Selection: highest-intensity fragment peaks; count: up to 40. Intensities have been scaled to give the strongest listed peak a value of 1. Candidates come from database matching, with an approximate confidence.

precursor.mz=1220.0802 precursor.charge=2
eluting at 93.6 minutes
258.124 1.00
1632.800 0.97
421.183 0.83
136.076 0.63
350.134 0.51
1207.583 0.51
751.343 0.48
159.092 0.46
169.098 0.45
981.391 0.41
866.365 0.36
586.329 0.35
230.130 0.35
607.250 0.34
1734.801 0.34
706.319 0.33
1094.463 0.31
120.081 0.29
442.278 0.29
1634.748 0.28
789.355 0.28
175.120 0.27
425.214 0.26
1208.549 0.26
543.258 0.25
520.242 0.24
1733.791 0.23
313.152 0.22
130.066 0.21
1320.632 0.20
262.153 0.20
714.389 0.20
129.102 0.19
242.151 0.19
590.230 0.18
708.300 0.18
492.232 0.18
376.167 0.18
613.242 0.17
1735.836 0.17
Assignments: 175.120 is y1, 262.153 is y2, 425.214 is y3, 751.343 is y5, 866.365 is y6, 981.391 is y7, 1094.463 is y8, 1207.583 is y9, 1320.632 is y10, 1632.800 is y13, 258.124 is b2, 421.183 is b3, 492.232 is b4, 607.250 is b5, 706.319 is b6, 789.355 is b7-18, 230.130 is a2, 242.151 is int(QI), 313.152 is int(PSQ), 350.134 is int(YAD), 136.076 is immonium Y, 159.092 is immonium W
What it could be:
- WAYADVTPSQILLDDYYYSR, probability 99%
PTMs: none
Elemental formula: C114H159N25O35
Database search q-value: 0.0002
Observed mass: 2438.146 Da

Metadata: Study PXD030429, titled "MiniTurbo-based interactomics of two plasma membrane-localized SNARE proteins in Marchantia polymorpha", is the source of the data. Sample from Marchantia polymorpha. The enzyme used for digestion was trypsin. Spectra were acquired by HCD fragmentation; the instrument was Q Exactive.